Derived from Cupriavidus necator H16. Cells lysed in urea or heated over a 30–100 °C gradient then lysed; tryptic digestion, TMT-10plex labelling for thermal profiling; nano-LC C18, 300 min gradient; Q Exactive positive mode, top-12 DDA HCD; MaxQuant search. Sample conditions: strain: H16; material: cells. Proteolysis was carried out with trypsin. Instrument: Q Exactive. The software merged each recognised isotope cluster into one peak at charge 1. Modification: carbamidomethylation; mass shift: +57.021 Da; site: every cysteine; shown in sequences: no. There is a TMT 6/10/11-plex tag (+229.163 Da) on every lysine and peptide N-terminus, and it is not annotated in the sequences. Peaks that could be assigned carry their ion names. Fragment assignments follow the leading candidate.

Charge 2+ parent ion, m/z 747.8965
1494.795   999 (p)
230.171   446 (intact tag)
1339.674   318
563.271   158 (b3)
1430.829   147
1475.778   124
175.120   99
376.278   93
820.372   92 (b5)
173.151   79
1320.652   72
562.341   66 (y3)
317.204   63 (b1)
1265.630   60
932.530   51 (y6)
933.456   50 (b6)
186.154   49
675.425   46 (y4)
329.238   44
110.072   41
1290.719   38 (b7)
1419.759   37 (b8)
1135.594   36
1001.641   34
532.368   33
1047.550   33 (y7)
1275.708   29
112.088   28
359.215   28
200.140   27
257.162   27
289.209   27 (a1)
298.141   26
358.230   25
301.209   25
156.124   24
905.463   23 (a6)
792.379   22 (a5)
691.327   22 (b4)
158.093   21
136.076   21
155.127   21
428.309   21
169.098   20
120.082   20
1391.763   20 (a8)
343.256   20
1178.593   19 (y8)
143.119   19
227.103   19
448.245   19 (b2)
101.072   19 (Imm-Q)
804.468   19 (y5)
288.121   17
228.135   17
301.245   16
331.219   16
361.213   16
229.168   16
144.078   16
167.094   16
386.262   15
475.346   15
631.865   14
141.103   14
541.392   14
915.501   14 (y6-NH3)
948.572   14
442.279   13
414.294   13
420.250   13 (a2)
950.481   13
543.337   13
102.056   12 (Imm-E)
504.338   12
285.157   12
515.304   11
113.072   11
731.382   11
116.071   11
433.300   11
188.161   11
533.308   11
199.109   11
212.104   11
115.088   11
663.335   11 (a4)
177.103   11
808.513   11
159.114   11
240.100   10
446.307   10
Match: SMDQEIKEG
Conf.: confident
Calculated monoisotopic mass: 1493.7801 Da
Explained intensity: 52%
Cleavages seen: 8 of 8
Protein match: Succinate dehydrogenase flavoprotein subunit (sdhA, Q0K8F9)
Taxon: Cupriavidus necator
Observed mass: 1493.778 Da
Specificity: one end was not made by the enzyme
Residues whose order the peaks leave open: none